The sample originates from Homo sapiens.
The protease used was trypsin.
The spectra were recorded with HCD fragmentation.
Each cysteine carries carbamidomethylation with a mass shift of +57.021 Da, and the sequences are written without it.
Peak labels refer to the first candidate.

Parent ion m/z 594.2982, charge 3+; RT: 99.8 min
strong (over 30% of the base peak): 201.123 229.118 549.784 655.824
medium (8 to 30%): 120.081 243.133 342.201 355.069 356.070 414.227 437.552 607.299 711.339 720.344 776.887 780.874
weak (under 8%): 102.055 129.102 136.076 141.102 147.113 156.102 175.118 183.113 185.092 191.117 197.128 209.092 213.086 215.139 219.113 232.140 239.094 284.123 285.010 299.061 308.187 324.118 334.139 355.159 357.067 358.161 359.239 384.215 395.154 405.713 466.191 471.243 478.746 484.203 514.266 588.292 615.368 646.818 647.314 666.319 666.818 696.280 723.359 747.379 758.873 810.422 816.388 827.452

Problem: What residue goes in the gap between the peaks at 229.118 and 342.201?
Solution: Subtraction gives 113.083, which matches the residue mass of leucine or isoleucine (L/I) (113.084).

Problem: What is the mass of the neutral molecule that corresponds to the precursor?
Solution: That works out to 1779.873 Da: (m/z − 1.00728) × 3.

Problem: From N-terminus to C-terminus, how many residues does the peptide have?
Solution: Number of residues: 16.

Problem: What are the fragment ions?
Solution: 655.82 = y12²⁺, 201.12 = a2, 229.12 = b2, 549.78 = y10²⁺, 776.89 = y14²⁺, 414.23 = y7²⁺, 720.34 = y13²⁺, 243.13 = int. LE, 342.20 = b3, 711.34 = y13-H2O²⁺, 607.30 = y11²⁺, 615.37 = y5, 308.19 = y5²⁺, 215.14 = int. LE-CO, 514.27 = y9²⁺, 810.42 = y7-NH3, 827.45 = y7, 484.20 = int. PDAAE, 213.09 = int. PD, 647.31 = y12-NH3²⁺, 284.12 = int. PDA, 471.24 = b4, 175.12 = y1, 478.75 = y8²⁺, 355.16 = int. PDAA, 102.06 = immonium E, 405.71 = y7-NH3²⁺, 185.09 = int. PD-CO, 646.82 = y12-H2O²⁺, 232.14 = y2, 588.29 = p-H2O³⁺

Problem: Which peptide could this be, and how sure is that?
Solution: DILEPDAAEPDVQRGR (confidence 0.99)

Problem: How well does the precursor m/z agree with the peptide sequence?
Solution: That is an error of -1.3 ppm, since the calculated m/z is 594.2990.

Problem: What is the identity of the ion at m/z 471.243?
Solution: m/z 471.243 = b4; the first 4 residues (DILE), charge 1+.

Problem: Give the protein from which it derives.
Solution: Gasdermin-D (GSDMD, P57764), residues 63 to 78.

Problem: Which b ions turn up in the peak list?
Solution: b2, b3 and b4.